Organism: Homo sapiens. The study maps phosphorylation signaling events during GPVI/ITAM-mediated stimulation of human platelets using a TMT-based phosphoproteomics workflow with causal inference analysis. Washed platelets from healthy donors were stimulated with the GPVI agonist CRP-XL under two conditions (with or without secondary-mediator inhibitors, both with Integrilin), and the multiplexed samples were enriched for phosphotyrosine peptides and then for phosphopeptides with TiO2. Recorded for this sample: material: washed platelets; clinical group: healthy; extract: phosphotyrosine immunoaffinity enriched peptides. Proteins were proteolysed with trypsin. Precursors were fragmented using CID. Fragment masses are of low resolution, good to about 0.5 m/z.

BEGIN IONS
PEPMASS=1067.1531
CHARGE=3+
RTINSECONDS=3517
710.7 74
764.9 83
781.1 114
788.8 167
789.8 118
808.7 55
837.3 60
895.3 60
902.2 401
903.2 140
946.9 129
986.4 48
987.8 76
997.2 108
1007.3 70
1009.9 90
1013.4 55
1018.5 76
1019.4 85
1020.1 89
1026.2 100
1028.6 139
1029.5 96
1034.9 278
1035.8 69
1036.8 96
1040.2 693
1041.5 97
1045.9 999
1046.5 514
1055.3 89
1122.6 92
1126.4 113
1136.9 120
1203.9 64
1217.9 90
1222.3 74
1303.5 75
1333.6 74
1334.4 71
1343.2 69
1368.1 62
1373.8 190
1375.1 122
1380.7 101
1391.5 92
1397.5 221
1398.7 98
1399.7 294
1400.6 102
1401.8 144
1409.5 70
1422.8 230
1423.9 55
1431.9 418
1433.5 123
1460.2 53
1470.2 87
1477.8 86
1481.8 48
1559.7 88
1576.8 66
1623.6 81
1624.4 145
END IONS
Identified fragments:
788.8,b13^2
837.3,b14^2
902.2,b15^2
1126.4,y20^2
1203.9,y21^2
1397.5,y11
1398.7,y11 iso1
1422.8,b24-H2O^2
1431.9,b24^2
1576.8,b13
1623.6,y13
Top candidate: [TMT6plex]-AELSYRGPVSGTEPEPVY[Phospho]SM[Oxidation]EAADYR
Posterior probability: 70%
Could also be: [TMT6plex]-AELSYRGPVSGTEPEPVYS[Phospho]M[Oxidation]EAADYR - 10%; [TMT6plex]-AELSYRGPVSGTEPEPVYSM[Oxidation]EAADY[Phospho]R - 5%
Species: Homo sapiens